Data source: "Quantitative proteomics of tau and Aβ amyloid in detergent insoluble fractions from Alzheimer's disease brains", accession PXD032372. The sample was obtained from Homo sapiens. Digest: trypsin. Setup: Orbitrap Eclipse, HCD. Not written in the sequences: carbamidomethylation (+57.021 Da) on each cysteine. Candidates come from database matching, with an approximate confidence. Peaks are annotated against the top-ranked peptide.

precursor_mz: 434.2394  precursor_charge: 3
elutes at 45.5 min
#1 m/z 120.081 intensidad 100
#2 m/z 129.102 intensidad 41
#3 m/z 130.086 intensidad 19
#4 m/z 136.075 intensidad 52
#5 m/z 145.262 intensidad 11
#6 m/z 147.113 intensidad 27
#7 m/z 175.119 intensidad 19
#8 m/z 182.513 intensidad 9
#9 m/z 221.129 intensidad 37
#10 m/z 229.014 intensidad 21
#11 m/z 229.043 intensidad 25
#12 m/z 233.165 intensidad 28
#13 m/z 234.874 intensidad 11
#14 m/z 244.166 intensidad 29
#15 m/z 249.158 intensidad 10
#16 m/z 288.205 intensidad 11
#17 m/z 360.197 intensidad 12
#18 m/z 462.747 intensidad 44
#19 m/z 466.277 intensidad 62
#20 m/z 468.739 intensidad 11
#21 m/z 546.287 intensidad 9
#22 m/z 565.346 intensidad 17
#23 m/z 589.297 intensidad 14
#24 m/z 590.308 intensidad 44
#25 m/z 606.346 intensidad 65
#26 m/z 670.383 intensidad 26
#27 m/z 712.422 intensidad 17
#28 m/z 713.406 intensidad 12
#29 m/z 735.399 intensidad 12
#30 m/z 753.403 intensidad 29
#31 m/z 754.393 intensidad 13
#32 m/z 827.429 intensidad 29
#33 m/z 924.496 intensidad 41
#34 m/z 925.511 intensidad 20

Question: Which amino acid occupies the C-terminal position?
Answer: R, arginine.

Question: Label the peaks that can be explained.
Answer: 175.119 is y1+ +R, 466.277 is y3+ +YK, 565.346 is y4+ +V, 712.422 is y5+ +F, 827.429 is y6+ +D, 924.496 is y7+ +P, 462.747 is y7++, 589.297 is b5+, 360.197 is b3-NH3+, 120.081 is immonium F, 136.075 is immonium Y

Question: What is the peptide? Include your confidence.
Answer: KTFPDFVYKR
Certainty: 99%

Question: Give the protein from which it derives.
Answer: Dihydropyrimidinase-related protein 4 (DPYSL4, O14531), residues 472 to 481.

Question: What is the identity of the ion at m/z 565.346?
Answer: The ion y4+ gives the peak at m/z 565.346; it corresponds to the last 4 residues (VYKR), charge 1+.